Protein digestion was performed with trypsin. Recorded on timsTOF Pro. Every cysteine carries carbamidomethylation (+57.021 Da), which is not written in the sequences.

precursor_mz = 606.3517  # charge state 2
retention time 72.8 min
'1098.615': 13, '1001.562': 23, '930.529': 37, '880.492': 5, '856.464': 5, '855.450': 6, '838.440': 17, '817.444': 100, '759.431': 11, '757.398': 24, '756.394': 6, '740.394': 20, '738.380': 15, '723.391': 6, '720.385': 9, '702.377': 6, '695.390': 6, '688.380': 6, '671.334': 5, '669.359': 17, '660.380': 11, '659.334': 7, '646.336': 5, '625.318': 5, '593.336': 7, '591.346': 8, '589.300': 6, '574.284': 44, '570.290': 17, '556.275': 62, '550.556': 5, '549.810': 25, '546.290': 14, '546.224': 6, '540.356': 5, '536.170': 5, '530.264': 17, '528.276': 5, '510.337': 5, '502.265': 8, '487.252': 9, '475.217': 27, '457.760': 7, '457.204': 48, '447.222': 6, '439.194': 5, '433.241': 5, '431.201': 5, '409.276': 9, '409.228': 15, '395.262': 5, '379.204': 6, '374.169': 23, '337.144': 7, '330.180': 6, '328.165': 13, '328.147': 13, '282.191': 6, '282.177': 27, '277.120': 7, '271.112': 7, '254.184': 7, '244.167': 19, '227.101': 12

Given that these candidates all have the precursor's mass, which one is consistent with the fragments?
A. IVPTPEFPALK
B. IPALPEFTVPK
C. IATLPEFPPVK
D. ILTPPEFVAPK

IPALPEFTVPK, labeled B.

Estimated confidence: 99%
Peak annotations:
817.444	y7
574.284	int. PEFTV
930.529	y8
475.217	int. PEFT
282.177	b3
549.810	y10²⁺
374.169	int. PEF
1001.562	y9
244.167	y2
409.228	y7²⁺
1098.615	y10
720.385	y6
487.252	int. LPEF
591.346	y5
254.184	a3
702.377	y6-H2O
395.262	b4
671.334	int. PEFTVP